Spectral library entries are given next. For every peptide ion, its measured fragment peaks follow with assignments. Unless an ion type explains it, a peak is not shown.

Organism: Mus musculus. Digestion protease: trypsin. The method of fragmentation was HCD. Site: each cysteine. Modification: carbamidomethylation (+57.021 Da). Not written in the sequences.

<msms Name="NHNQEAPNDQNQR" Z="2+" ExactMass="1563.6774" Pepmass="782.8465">
<mz>110.072 175.119 224.114 234.099 235.083 243.109 252.109 303.178 327.130 348.142 349.126 366.153 372.151 400.195 417.221 477.184 494.212 528.252 545.280 606.226 623.254 660.306 677.264 694.291 725.823 854.373 871.402 925.410 942.439 1053.466 1071.482 1182.516 1199.545 1296.549 1313.585</mz>
<int>24 13 10 7 70 5 100 5 4 7 22 13 4 2 5 5 7 4 37 7 8 4 4 5 4 6 67 3 38 6 15 9 7 6 20</int>
<ion>"immonium H" "y_1" "a_2" "b_2-H2O" "b_2-NH3" "internal NQ" "b_2" "y_2" "internal PND" "b_3-H2O" "b_3-NH3" "b_3" "internal NQE" "y_3-NH3" "y_3" "b_4-NH3" "b_4" "y_4-NH3" "y_4" "b_5-NH3" "b_5" "y_5" "b_6-NH3" "b_6" "y_12²⁺" "y_7-NH3" "y_7" "y_8-NH3" "y_8" "y_9-H2O" "y_9" "y_10-NH3" "y_10" "y_11-NH3" "y_11"</ion>
</msms>
How sure: 99%

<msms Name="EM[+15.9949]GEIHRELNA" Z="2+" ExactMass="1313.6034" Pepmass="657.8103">
<mz>102.056 110.071 112.087 187.071 204.098 213.087 259.075 270.108 277.086 316.096 317.182 370.195 602.325 722.357 739.386 852.464 1038.534</mz>
<int>21 81 13 89 20 39 51 14 15 43 12 13 47 12 97 54 100</int>
<ion>"a_1" "immonium H" "immonium R-NH3" "y_2-NH3" "y_2" "b_2-CH4SO" "b_2-H2O" "b_3-CH4SO" "b_2" "b_3-H2O" "y_3" "y_6²⁺" "y_5" "y_6-NH3" "y_6" "y_7" "y_9"</ion>
</msms>
How sure: 99%

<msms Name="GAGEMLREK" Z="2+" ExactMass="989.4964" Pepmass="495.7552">
<mz>101.071 104.053 129.066 129.102 130.086 147.113 159.076 187.071 258.145 431.725 545.341 676.380 805.422 862.442</mz>
<int>100 24 58 98 28 30 28 33 17 21 69 95 23 94</int>
<ion>"a_2" "immonium M" "b_2" "y_1-H2O" "y_1-NH3" "y_1" "internal GE-CO" "internal GE" "y_2-H2O" "y_7²⁺" "y_4" "y_5" "y_6" "y_7"</ion>
</msms>
How sure: 99%

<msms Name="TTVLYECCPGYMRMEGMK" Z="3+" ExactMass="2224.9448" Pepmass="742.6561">
<mz>102.055 104.053 129.102 130.086 133.043 136.076 147.113 173.128 175.108 185.092 185.165 201.124 203.103 213.160 249.159 265.118 277.155 284.161 290.080 293.113 302.171 321.068 335.175 453.143 600.272 680.289 751.354 760.304 824.824 882.398 906.353 962.893 1102.478 1199.539 1359.577</mz>
<int>7 5 35 77 31 73 40 14 39 100 26 7 41 21 24 8 23 81 6 26 23 6 24 8 21 12 8 17 14 14 20 6 8 76 9</int>
<ion>"immonium E" "immonium M" "y_1-H2O" "y_1-NH3" "immonium C(cam)" "immonium Y" "y_1" "internal TV-CO" "a_2" "b_2-H2O" "internal VL-CO" "internal TV" "b_2" "internal VL" "internal LY-CO" "internal YE-CO" "internal LY" "b_3-H2O" "internal EC" "internal YE" "b_3" "internal CC" "y_3" "internal YEC" "y_10²⁺" "y_11²⁺" "y_6" "y_12²⁺" "y_13²⁺" "y_7" "y_14²⁺" "y_15²⁺" "y_9" "y_10" "y_11"</ion>
</msms>
How sure: 99%

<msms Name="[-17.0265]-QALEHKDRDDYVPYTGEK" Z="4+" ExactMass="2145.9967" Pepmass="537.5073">
<mz>102.055 110.072 129.102 130.086 136.076 147.113 155.082 159.077 215.139 233.129 243.134 258.145 261.123 276.156 288.119 296.161 333.177 347.674 397.851 434.225 534.266 548.236 562.261 587.269 596.273 597.285 676.331 677.805 694.341 727.338</mz>
<int>23 46 100 40 69 53 8 12 13 29 9 16 16 11 8 10 30 34 23 54 9 10 11 14 83 36 10 53 69 18</int>
<ion>"immonium E" "immonium H" "y_1-H2O" "y_1-NH3" "immonium Y" "y_1" "a_2" "internal TG" "internal LE-CO" "internal PY-CO" "internal LE" "y_2-H2O" "internal PY" "y_2" "internal TGE" "b_3" "y_3" "y_6²⁺" "b_10³⁺" "y_4" "a_5" "internal PYTGE" "b_5" "b_10-H2O²⁺" "b_10²⁺" "y_5" "y_6-H2O" "b_11²⁺" "y_6" "b_12²⁺"</ion>
</msms>
How sure: 99%